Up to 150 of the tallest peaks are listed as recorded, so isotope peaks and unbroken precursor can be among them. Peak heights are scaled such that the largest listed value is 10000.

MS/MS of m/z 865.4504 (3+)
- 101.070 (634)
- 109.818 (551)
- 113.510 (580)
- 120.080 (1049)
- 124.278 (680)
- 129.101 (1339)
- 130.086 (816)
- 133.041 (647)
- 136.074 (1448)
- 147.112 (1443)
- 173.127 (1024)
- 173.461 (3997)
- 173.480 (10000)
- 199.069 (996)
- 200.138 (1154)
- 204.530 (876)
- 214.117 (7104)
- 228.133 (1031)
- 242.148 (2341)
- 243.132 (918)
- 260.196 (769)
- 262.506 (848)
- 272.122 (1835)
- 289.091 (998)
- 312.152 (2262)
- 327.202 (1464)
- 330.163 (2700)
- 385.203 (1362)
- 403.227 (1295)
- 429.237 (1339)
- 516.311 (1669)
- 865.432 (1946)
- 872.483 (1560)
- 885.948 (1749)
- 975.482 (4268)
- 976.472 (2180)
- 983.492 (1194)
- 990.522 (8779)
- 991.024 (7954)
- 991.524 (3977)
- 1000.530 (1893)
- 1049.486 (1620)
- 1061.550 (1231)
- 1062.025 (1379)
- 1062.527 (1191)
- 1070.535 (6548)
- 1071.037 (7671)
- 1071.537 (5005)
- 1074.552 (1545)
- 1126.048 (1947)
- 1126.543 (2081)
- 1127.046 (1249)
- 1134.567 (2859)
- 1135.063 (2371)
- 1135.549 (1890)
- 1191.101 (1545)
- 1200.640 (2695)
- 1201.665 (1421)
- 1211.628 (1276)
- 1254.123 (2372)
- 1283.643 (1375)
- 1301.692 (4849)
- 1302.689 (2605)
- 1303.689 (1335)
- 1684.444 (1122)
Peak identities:
101.070 imm Q
129.101 y1-H2O
130.086 y1-NH3
133.041 imm C(cam)
147.112 y1
200.138 y2-H2O
214.117 b2
242.148 int. AVA
327.202 b3
403.227 y4
872.483 y9
990.522 y18^2
991.024 y18^2 M+1
991.524 y18^2 M+2
1062.025 y19-NH3^2
1062.527 y19-NH3^2 M+1
1070.535 y19^2
1071.037 y19^2 M+1
1071.537 y19^2 M+2
1126.048 y20-NH3^2
1126.543 y20-NH3^2 M+1
1127.046 y20-NH3^2 M+2
1134.567 y20^2
1135.063 y20^2 M+1
1191.101 y21^2
Top hit: VNIQC(+57.02)PIEC(+57.02)LRPELLADAVANAK
Assignment confidence: probable, 90%
Molecular formula: C111H188N32O35S2 | Theoretical neutral mass: 2593.3356 Da | Intensity explained: 50% | Bond coverage: 7 of 22 | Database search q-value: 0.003 | Taxon: Labeo rohita | Residues whose order the peaks leave open: V1-N2, P6-L14, L15-V19, A20-A22

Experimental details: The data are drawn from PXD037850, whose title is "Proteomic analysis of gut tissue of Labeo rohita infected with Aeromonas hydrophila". The specimen is from Labeo rohita. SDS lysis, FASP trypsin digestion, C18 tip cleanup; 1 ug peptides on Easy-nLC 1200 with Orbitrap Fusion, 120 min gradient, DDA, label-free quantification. The sample: material: intestine tissue; treatment: vehicle (PBS injection); time: 48 hours post infection. The sample was digested using trypsin. Peptides were fragmented with HCD and the spectra were recorded on Orbitrap Fusion.